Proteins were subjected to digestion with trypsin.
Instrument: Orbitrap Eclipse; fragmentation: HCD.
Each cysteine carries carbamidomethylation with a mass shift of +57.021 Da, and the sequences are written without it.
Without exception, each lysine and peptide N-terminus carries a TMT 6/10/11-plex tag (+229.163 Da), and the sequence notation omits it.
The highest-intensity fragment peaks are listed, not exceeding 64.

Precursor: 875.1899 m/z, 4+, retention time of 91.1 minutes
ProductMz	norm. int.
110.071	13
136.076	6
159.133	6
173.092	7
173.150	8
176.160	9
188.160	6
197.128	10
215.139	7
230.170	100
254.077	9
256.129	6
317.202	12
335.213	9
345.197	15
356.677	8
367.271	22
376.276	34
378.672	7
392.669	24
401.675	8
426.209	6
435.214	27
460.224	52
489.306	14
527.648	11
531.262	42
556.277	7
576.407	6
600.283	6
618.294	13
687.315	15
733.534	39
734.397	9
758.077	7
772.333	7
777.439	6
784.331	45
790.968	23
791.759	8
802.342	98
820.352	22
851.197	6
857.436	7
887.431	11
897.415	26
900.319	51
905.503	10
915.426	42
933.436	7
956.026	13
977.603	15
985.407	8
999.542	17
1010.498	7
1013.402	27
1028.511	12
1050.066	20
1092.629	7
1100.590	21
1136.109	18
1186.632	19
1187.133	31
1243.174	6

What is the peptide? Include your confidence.
DDASS(+79.97)DILTATTSTNDMKDEDKK, probability 0.95

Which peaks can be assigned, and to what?
173.092,internal TA
197.128,internal LT-H2O
215.139,internal LT
230.170,cleaved tag
317.202,a1+
345.197,b1+
367.271,y2++
376.276,y1+
460.224,b2+
489.306,y4++
527.648,y7+++
531.262,b3+
600.283,b4-H2O+
618.294,b4+
687.315,b5-H3PO4+
733.534,y2+
790.968,y7++
802.342,b6-H3PO4+
900.319,b6+
905.503,y9++
915.426,b7-H3PO4+
956.026,y10++
977.603,y4+
985.407,a7+
999.542,y11++
1013.402,b7+
1028.511,b8-H3PO4+
1050.066,y12++
1092.629,y5+
1100.590,y13++
1136.109,y14++
1186.632,y15++
1187.133,y15++ iso1
1243.174,y16++

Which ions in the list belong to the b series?
b1, b2, b3, b4, b6 and b7.